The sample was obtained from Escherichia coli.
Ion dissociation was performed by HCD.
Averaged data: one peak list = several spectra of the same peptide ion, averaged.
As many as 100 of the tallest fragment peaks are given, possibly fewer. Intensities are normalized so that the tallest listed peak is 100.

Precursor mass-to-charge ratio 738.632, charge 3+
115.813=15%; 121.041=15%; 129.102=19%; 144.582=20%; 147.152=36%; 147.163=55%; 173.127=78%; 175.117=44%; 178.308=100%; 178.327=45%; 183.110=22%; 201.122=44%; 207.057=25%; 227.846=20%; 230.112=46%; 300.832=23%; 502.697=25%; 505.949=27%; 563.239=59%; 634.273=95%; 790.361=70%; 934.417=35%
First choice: TVMSEM(ox)GYAM(ox)M(ox)GSGVASGEDR
P(correct): 35%
Next best: TVM(ox)SEM(ox)GYAMM(ox)GSGVASGEDR - 20%; TVM(ox)SEMGYAM(ox)M(ox)GSGVASGEDR - 20%; TVM(ox)SEM(ox)GYAM(ox)MGSGVASGEDR - 15%
Protein match: Cell division protein FtsZ (ftsZ, P0A9A6)
Assigned peaks under the best match: y_1 (175.117), y_5 (563.239), y_6 (634.273), y_8 (790.361), y_10 (934.417), b_2 (201.122), b_2-H2O (183.110), a_2 (173.127)